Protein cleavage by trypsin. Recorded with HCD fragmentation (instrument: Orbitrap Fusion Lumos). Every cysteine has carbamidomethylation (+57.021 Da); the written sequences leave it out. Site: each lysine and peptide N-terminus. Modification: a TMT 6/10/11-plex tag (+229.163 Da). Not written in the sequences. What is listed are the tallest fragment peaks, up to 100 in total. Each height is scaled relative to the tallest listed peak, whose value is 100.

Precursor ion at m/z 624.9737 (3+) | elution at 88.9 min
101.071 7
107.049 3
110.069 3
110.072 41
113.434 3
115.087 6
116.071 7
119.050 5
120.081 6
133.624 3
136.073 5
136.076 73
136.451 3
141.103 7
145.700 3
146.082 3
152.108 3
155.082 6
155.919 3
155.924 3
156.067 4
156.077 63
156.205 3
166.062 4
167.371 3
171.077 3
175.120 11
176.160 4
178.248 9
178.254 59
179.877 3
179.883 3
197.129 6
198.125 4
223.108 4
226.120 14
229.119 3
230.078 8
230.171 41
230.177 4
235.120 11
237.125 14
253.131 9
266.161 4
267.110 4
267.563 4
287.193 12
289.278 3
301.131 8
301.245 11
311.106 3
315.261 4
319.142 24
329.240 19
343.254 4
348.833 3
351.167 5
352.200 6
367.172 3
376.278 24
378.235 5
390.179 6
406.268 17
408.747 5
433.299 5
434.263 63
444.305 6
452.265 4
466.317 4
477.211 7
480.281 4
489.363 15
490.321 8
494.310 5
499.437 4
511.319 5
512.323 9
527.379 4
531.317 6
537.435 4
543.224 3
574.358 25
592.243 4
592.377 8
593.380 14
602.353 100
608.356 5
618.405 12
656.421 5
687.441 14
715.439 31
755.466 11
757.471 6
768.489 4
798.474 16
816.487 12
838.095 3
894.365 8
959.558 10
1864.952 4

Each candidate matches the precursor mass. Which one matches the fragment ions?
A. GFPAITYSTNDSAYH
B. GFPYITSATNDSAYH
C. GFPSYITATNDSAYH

GFPAITYSTNDSAYH, listed as A. Matched fragment ions of the b and y series: 12 for A, 8 for B and 8 for C.

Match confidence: 0.99
Assigned peaks:
- b4, 602.353
- immonium Y, 136.076
- y1, 156.077
- b2, 434.263
- immonium H, 110.072
- intact tag, 230.171
- b5, 715.439
- a4, 574.358
- y2, 319.142
- a2, 406.268
- b6-H2O, 798.474
- a5, 687.441
- b1, 287.193
- b6, 816.487
- y8, 894.365
- y2-H2O, 301.131
- internal ND, 230.078
- y4, 477.211
- y3, 390.179
- immonium F, 120.081
- b3, 531.317
- y5, 592.243